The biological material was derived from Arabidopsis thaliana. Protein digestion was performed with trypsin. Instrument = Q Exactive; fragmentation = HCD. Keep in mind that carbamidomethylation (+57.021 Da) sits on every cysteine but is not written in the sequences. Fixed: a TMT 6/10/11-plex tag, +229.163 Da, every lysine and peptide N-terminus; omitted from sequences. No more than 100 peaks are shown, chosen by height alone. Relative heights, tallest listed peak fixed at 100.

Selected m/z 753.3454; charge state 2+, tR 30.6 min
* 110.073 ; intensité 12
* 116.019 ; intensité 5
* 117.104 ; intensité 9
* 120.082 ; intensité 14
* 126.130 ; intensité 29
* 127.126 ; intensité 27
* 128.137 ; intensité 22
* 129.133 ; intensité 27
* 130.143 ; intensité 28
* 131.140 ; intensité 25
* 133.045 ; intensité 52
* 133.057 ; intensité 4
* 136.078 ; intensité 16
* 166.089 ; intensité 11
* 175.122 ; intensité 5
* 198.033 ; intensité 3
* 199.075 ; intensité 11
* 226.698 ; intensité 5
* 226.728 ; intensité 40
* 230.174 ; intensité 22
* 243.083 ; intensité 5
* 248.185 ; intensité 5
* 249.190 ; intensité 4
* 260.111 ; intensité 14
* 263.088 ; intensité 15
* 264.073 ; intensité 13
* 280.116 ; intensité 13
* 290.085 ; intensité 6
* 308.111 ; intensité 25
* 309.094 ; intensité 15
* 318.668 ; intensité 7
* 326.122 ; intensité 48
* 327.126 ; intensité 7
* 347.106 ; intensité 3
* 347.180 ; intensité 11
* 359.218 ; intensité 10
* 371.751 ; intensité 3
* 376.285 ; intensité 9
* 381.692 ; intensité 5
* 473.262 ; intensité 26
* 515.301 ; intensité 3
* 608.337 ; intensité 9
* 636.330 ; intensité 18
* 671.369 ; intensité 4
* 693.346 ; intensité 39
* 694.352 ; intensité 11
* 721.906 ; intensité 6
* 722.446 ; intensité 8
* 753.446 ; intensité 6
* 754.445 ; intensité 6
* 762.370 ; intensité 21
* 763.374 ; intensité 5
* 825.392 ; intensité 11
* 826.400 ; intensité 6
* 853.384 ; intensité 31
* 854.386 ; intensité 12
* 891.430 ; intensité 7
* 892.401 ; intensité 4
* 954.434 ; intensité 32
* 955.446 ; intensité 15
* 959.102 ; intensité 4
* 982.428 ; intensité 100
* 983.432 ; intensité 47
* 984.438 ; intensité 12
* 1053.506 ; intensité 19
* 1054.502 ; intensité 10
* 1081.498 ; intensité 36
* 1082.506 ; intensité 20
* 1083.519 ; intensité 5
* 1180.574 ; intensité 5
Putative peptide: ENYGCEVVCF
Assignment confidence: confident, 99%
Molecular formula: C62[13C]4H97N14[15N]O21S2
Error: +15.5 ppm
Explained intensity: 76%
Cleavages seen: 9 of 9
Precursor neutral mass: 1504.676 Da
Cleavage: one end was not made by the enzyme
Order taken from the database: none
Fragment matches: 982.43 b6, 133.05 imm(C(cam)), 326.12 y2, 983.43 b6 M+1, 693.35 b4, 1081.50 b7, 954.43 a6, 853.38 b5, 126.13 reporter, 130.14 reporter, 127.13 reporter, 129.13 reporter, 473.26 b2, 131.14 reporter, 308.11 y2-H2O, 230.17 whole tag, 128.14 reporter, 1082.51 b7 M+1, 1053.51 a7, 636.33 b3, 136.08 imm(Y), 955.45 a6 M+1, 120.08 imm(F), 260.11 int. VC, 854.39 b5 M+1, 984.44 b6 M+2, 694.35 b4 M+1, 166.09 y1, 825.39 a5, 359.22 b1, 1054.50 a7 M+1, 608.34 a3, 327.13 y2 M+1, 290.09 int. CE, 826.40 a5 M+1, 1180.57 b8, 1083.52 b7 M+2, 347.11 int. GCE